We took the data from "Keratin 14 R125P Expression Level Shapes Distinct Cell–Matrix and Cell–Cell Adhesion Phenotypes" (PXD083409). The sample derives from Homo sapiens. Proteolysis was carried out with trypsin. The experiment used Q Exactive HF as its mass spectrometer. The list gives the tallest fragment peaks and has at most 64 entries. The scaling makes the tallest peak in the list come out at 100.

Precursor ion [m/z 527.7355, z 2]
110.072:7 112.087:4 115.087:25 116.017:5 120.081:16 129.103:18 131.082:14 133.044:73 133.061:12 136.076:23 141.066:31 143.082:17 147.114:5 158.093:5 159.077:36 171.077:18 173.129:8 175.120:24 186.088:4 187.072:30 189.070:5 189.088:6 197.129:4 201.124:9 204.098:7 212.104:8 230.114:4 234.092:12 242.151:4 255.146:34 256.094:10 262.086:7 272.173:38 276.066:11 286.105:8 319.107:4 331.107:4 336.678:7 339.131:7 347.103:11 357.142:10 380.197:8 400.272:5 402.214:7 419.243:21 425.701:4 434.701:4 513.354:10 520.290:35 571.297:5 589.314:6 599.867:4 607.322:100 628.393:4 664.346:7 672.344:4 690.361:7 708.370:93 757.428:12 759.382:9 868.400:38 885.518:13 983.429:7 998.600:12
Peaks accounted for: 607.322 -> y5, 708.370 -> y6, 133.044 -> immonium C(cam), 868.400 -> y7, 272.173 -> y2, 159.077 -> a2, 520.290 -> y4, 255.146 -> y2-NH3, 187.072 -> b2, 175.120 -> y1, 419.243 -> y3, 171.077 -> int(TS-H2O), 120.081 -> immonium F, 234.092 -> int(C[Carbamidomethyl]T-CO), 347.103 -> b3, 276.066 -> int(DC[Carbamidomethyl]), 262.086 -> int(C[Carbamidomethyl]T), 983.429 -> y8, 690.361 -> y6-H2O, 402.214 -> y3-NH3, 189.088 -> int(TS), 589.314 -> y5-H2O, 158.093 -> y1-NH3, 425.701 -> y7-H2O++, 112.087 -> immonium R-NH3, 319.107 -> a3, 434.701 -> y7++
Call: ADC[Carbamidomethyl]TSTFPR
Conf.: confident
Could also be: none
Elemental formula: C43H67N13O16S; Monoisotopic mass: 1053.4549 Da; Error: +1.4 ppm; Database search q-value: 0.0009; Organism: Homo sapiens; Measured neutral mass: 1053.456 Da; Residues whose order the peaks leave open: none